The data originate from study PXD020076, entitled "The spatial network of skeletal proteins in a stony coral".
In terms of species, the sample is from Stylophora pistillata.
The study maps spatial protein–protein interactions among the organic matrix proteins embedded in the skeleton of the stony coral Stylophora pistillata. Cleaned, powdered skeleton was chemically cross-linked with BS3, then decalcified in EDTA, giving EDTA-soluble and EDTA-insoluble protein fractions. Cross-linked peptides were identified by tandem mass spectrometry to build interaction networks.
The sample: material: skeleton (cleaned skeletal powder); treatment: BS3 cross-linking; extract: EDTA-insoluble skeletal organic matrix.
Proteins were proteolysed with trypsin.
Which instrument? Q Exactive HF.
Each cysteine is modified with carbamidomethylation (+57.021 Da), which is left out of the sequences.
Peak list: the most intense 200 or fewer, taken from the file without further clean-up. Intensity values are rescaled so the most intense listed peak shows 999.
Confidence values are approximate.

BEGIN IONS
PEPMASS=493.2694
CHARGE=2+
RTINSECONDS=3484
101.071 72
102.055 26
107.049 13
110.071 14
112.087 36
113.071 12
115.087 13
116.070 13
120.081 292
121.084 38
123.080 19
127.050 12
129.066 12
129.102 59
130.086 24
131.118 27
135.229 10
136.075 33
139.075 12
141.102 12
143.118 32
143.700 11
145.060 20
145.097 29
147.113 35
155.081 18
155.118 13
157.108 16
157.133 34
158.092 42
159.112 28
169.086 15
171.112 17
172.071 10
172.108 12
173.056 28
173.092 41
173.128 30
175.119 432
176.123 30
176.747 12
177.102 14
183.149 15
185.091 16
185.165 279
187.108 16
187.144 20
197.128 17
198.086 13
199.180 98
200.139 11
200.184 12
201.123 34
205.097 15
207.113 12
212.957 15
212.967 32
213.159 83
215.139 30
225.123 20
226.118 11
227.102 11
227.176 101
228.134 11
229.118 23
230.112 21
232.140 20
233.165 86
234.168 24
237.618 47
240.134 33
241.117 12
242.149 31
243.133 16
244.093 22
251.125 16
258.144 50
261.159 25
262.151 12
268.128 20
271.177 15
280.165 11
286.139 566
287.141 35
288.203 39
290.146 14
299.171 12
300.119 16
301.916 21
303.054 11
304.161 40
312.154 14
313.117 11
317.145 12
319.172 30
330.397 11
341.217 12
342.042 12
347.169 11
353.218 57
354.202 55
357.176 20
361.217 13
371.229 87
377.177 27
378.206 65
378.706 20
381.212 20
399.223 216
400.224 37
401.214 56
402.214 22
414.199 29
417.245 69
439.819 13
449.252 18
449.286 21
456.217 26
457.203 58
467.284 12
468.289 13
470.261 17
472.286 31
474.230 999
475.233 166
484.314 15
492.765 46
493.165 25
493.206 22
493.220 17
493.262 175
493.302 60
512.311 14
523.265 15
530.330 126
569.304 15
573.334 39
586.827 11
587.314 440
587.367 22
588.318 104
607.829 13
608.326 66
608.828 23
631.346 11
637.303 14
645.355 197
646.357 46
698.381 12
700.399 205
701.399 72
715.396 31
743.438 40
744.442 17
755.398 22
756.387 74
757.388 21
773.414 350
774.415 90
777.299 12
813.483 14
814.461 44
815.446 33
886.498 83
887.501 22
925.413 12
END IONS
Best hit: GDLLIPSDR - 99%
Elemental formula: C42H72N12O15
Calculated mass: 984.5240 Da
Precursor error: +0.2 ppm
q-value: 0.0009
Protein match: Phospholipase B-like (AWC38_SpisGene5272, A0A2B4SMU8)
Position in protein: 464-472
Organism: Stylophora pistillata
Stretches of unproven order: G1-D2
Ions assigned: 112.09 Imm-R-NH3; 145.06 a2+; 157.11 y1-H2O+; 158.09 y1-NH3+; 173.06 b2+; 175.12 y1+; 176.12 y1+ M+1; 185.09 int PS; 199.18 int LL-CO; 200.18 int LL-CO M+1; 201.12 int DL-CO; 227.18 int LL; 229.12 int DL; 237.62 y4++; 258.14 a3+; 268.13 b3-H2O+; 286.14 b3+; 287.14 b3+ M+1; 290.15 y2+; 300.12 int PSD; 371.23 a4+; 377.18 y3+; 381.21 b4-H2O+; 399.22 b4+; 400.22 b4+ M+1; 456.22 y4-H2O+; 457.20 y4-NH3+; 474.23 y4+; 475.23 y4+ M+1; 484.31 a5+; 512.31 b5+; 569.30 y5-H2O+; 587.31 y5+; 588.32 y5+ M+1; 700.40 y6+; 701.40 y6+ M+1; 813.48 y7+